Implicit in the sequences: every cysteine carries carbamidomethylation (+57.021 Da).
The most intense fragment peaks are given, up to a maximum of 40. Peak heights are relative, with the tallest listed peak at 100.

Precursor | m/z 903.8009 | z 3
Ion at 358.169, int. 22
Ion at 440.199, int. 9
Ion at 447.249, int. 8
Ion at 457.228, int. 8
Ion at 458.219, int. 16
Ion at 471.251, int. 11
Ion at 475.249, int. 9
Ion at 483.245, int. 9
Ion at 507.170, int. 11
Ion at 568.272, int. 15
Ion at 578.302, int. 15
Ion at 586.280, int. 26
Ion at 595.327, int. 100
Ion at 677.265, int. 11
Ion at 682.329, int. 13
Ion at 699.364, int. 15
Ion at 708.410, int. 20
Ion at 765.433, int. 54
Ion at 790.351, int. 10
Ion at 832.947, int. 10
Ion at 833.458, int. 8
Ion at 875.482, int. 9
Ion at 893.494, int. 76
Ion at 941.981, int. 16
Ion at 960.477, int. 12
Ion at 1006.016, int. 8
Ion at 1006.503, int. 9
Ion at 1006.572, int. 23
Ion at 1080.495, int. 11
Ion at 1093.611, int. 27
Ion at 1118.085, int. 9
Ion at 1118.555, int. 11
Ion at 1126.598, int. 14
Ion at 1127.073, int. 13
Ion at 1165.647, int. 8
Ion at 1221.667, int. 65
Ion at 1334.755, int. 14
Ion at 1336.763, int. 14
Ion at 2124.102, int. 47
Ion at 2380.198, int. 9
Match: DITQQLQSMCVALGASIQGLPSHVR (confidence 0.99)
PTMs: only the fixed ones
Precursor mass error: +2.6 ppm
Explained intensity: 82%
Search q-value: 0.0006
From protein: Perilipin-3 (Plin3, Q9DBG5)
Organism: Mus musculus
Order not shown by the fragments: D1-T3, S8-M9, C10-A12, G14-A15, P21-R25
Peak labels:
Ion at 358.169, int. 22 = int(TQQ)
Ion at 440.199, int. 9 = ?
Ion at 447.249, int. 8 = y8++
Ion at 457.228, int. 8 = ?
Ion at 458.219, int. 16 = b4
Ion at 471.251, int. 11 = int(ITQQ)
Ion at 475.249, int. 9 = ?
Ion at 483.245, int. 9 = ?
Ion at 507.170, int. 11 = int(QSMC)
Ion at 568.272, int. 15 = b5-H2O
Ion at 578.302, int. 15 = y5-NH3
Ion at 586.280, int. 26 = b5
Ion at 595.327, int. 100 = y5
Ion at 677.265, int. 11 = ?
Ion at 682.329, int. 13 = b6-NH3
Ion at 699.364, int. 15 = b6
Ion at 708.410, int. 20 = y6
Ion at 765.433, int. 54 = y7
Ion at 790.351, int. 10 = ?
Ion at 832.947, int. 10 = y16++
Ion at 833.458, int. 8 = ?
Ion at 875.482, int. 9 = y8-H2O
Ion at 893.494, int. 76 = y8
Ion at 941.981, int. 16 = y18++
Ion at 960.477, int. 12 = ?
Ion at 1006.016, int. 8 = y19++
Ion at 1006.503, int. 9 = ?
Ion at 1006.572, int. 23 = y9
Ion at 1080.495, int. 11 = ?
Ion at 1093.611, int. 27 = y10
Ion at 1118.085, int. 9 = y21-NH3++
Ion at 1118.555, int. 11 = ?
Ion at 1126.598, int. 14 = y21++
Ion at 1127.073, int. 13 = ?
Ion at 1165.647, int. 8 = ?
Ion at 1221.667, int. 65 = y12
Ion at 1334.755, int. 14 = y13
Ion at 1336.763, int. 14 = ?
Ion at 2124.102, int. 47 = y20
Ion at 2380.198, int. 9 = y22

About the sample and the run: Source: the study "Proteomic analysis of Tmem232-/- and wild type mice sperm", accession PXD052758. The material is from Mus musculus. Sample details: material: sperm from caudal epididymis; time: 8 weeks old; multiplexed genotypes: Tmem232 knockout and wild type. Peptides were generated by digestion with trypsin. The instrument was timsTOF Pro. Charge deconvolution was applied to those fragments whose charge was readable.